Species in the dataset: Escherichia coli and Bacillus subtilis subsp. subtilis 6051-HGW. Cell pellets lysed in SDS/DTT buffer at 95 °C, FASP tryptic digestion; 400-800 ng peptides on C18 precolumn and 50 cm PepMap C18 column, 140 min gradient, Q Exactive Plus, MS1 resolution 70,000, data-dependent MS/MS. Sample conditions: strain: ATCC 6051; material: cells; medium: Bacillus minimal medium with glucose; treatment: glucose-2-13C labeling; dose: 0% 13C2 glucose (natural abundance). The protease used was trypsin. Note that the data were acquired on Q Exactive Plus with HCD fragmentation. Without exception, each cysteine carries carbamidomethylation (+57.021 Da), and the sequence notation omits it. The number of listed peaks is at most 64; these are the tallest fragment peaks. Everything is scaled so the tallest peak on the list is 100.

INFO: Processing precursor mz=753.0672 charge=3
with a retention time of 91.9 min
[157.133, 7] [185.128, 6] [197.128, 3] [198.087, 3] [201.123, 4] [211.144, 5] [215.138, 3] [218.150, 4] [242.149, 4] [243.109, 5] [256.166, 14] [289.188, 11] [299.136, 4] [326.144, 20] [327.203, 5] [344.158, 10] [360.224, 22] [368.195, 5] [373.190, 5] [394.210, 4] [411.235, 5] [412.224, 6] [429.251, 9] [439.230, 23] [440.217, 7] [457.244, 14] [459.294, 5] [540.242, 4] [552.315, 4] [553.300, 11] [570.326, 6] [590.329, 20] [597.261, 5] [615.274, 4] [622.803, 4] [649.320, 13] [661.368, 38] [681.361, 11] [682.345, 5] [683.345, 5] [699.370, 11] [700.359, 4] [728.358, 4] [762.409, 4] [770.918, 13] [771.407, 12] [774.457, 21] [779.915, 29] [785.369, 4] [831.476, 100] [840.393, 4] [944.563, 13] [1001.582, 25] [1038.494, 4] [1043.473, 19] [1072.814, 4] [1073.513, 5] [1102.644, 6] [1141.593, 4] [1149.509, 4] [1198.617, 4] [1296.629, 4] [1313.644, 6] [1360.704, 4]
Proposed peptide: AGNTIIEPTSGNTGIGLAMVAAAK
Confidence: near certain
Formula: C96H165N27O33S
Calculated mass: 2256.1784 Da
Backbone bonds with an ion: 16 of 23
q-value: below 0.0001
Organism: Bacillus subtilis
Observed mass: 2256.180 Da
Order not shown by the fragments: A1-N3, P8-N12, A23-K24
What each peak is:
[157.133, 7][internal LA-CO] [185.128, 6][internal LA] [197.128, 3][internal TI-H2O] [198.087, 3][n/a] [201.123, 4][y2-NH3] [211.144, 5][n/a] [215.138, 3][internal TI] [218.150, 4][y2] [242.149, 4][internal GLA] [243.109, 5][b3] [256.166, 14][n/a] [289.188, 11][y3] [299.136, 4][n/a] [326.144, 20][b4-H2O] [327.203, 5][n/a] [344.158, 10][b4] [360.224, 22][y4] [368.195, 5][n/a] [373.190, 5][internal GLAM] [394.210, 4][n/a] [411.235, 5][n/a] [412.224, 6][n/a] [429.251, 9][n/a] [439.230, 23][b5-H2O] [440.217, 7][b5-NH3] [457.244, 14][b5] [459.294, 5][y5] [540.242, 4][n/a] [552.315, 4][b6-H2O] [553.300, 11][b6-NH3] [570.326, 6][b6] [590.329, 20][y6] [597.261, 5][n/a] [615.274, 4][n/a] [622.803, 4][n/a] [649.320, 13][n/a] [661.368, 38][y7] [681.361, 11][b7-H2O] [682.345, 5][b7-NH3] [683.345, 5][n/a] [699.370, 11][b7] [700.359, 4][n/a] [728.358, 4][n/a] [762.409, 4][n/a] [770.918, 13][y17-H2O++] [771.407, 12][y17-NH3++] [774.457, 21][y8] [779.915, 29][y17++] [785.369, 4][n/a] [831.476, 100][y9] [840.393, 4][n/a] [944.563, 13][y10] [1001.582, 25][y11] [1038.494, 4][n/a] [1043.473, 19][n/a] [1072.814, 4][n/a] [1073.513, 5][n/a] [1102.644, 6][y12] [1141.593, 4][n/a] [1149.509, 4][n/a] [1198.617, 4][n/a] [1296.629, 4][n/a] [1313.644, 6][b14] [1360.704, 4][n/a]